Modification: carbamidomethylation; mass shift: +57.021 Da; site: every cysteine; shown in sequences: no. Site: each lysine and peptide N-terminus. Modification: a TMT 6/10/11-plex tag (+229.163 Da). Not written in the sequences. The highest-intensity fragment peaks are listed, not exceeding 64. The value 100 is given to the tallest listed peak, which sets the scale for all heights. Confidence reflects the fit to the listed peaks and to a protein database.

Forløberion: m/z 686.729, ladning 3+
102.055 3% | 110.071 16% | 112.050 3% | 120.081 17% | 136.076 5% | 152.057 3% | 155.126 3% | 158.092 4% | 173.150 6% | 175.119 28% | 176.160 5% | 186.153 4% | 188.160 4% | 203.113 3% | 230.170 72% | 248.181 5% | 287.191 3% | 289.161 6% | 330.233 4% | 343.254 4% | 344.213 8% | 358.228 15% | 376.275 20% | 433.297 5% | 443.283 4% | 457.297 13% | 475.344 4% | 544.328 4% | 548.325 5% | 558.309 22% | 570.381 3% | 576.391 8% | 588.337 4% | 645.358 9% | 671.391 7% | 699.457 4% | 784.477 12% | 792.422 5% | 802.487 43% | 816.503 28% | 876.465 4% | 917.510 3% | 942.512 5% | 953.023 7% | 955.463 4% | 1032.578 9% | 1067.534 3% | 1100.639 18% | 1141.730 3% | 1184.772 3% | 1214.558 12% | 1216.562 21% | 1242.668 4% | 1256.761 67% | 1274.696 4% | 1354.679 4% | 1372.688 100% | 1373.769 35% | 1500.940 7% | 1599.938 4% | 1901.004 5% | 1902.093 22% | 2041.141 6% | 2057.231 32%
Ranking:
  QVIDVLETDKHFR (0.99)
Modified residues: only the fixed ones; Calculated mass: 2057.1675 Da; Intensity explained: 34%; Cleavages seen: 9 of 12; Protein: Nucleobindin-2 (NUCB2, P80303); Protein positions: 60-72; Order not fixed by the main ion series: L6-E7, T8-D9, H11-F12
Peak identities:
102.055 3% [E immonium] | 110.071 16% [H immonium] | 112.050 3% [?] | 120.081 17% [F immonium] | 136.076 5% [?] | 152.057 3% [?] | 155.126 3% [?] | 158.092 4% [y1-NH3] | 173.150 6% [?] | 175.119 28% [y1] | 176.160 5% [?] | 186.153 4% [?] | 188.160 4% [?] | 203.113 3% [?] | 230.170 72% [cleaved tag] | 248.181 5% [?] | 287.191 3% [?] | 289.161 6% [?] | 330.233 4% [a1] | 343.254 4% [?] | 344.213 8% [?] | 358.228 15% [b1] | 376.275 20% [?] | 433.297 5% [?] | 443.283 4% [?] | 457.297 13% [b2] | 475.344 4% [?] | 544.328 4% [?] | 548.325 5% [?] | 558.309 22% [?] | 570.381 3% [b3] | 576.391 8% [?] | 588.337 4% [?] | 645.358 9% [?] | 671.391 7% [?] | 699.457 4% [?] | 784.477 12% [b5] | 792.422 5% [?] | 802.487 43% [?] | 816.503 28% [y4] | 876.465 4% [?] | 917.510 3% [?] | 942.512 5% [?] | 953.023 7% [?] | 955.463 4% [?] | 1032.578 9% [y6] | 1067.534 3% [?] | 1100.639 18% [?] | 1141.730 3% [?] | 1184.772 3% [?] | 1214.558 12% [?] | 1216.562 21% [?] | 1242.668 4% [b9] | 1256.761 67% [?] | 1274.696 4% [y8] | 1354.679 4% [?] | 1372.688 100% [?] | 1373.769 35% [y9] | 1500.940 7% [?] | 1599.938 4% [b10] | 1901.004 5% [?] | 1902.093 22% [?] | 2041.141 6% [?] | 2057.231 32% [?]

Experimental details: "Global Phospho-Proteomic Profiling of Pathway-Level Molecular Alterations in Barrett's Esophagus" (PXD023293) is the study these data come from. Sampled organism(s): Homo sapiens. Biopsies lysed in 8 M urea, homogenized, reduced/alkylated, trypsin digested, TMT-11plex labelled and pooled; offline reverse-phase fractionation (discovery cohort); TiO2 phosphopeptide enrichment; Easy nLC 1200 nanoflow LC on Q Exactive HF-X, HCD; MaxQuant search. Sample details: material: esophageal biopsy; multiplexed: Barrett's esophagus, paired adjacent normal and non-Barrett's control biopsies. Protease for the digest: trypsin. Recorded on Q Exactive HF-X. Note that fragments of known charge are reported as if singly charged.